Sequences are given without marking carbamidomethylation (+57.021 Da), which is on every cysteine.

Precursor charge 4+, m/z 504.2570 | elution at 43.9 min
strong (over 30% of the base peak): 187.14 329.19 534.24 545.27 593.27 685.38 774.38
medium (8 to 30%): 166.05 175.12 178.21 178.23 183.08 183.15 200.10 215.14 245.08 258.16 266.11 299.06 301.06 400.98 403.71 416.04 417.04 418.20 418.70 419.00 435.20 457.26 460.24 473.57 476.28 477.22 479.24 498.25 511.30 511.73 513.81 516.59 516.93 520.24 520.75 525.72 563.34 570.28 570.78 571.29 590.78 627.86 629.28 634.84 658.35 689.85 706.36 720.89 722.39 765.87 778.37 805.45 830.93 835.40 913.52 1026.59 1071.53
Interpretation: AQGPLPNQHSLK(+114.04)GMEHR
Confidence: 0.90
PTMs: a diglycine remnant of ubiquitin on K12; Precursor mass error: +1.3 ppm; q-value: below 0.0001; Taxon: Homo sapiens; Stretches of unproven order: A1-Q2, G3-P4, P6-H9, S10-K12, G13-H16
Ion assignments: 175.12 y1; 629.28 y5; 1071.53 y8; 774.38 y12²⁺; 516.59 y12³⁺; 830.93 y13²⁺; 200.10 b2; 765.87 y12-NH3²⁺; 183.08 b2-NH3; 516.93 y12³⁺ isotope

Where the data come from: Organism of origin: Homo sapiens. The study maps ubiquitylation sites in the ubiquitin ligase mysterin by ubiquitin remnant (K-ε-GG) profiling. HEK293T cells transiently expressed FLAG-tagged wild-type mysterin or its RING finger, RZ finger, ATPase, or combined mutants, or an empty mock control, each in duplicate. The sample: strain: HEK293T; material: cells; genotype: mysterin wild type overexpression; extract: K-ε-GG ubiquitin remnant peptide enrichment. Protease for the digest: trypsin. The measurements used Orbitrap Fusion Lumos as the mass spectrometer and HCD for fragmentation.